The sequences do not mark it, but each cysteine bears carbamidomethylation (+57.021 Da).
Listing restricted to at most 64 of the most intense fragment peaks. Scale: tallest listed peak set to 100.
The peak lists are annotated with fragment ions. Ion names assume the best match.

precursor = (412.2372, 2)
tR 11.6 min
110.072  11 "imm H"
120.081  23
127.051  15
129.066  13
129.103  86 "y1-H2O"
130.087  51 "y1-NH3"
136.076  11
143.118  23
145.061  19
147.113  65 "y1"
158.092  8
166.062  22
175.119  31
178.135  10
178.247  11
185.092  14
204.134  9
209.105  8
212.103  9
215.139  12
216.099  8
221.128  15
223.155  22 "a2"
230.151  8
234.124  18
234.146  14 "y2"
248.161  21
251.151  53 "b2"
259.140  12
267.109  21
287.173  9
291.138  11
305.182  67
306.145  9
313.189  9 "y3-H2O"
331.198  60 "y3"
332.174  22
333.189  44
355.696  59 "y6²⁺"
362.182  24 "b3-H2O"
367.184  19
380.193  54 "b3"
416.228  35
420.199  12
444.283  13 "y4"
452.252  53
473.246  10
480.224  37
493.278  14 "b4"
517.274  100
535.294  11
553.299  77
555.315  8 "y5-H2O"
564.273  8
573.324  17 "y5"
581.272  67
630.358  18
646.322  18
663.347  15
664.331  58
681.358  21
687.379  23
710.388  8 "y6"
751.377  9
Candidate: LHELPSK
Certainty: firm
Other contenders: none found
Modified residues: none | Intensity explained: 34% | Cleavages seen: 6 of 6 | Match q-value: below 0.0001 | Taxon: Moorella thermoacetica | Precursor neutral mass: 822.460 Da | Order not fixed by the main ion series: none
Probable co-eluting peptide: GSQTFGTK [z=2] - 145.061 b2, 248.161 y2, 305.182 y3, 452.252 y4, 553.299 y5, 681.358 y6

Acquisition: Source species: Moorella thermoacetica ATCC 39073. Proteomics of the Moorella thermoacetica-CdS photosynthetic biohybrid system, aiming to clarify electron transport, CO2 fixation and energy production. Sample details: strain: ATCC 39073. Cleaved with trypsin. The instrument was Orbitrap Fusion Lumos, and the fragmentation method was HCD.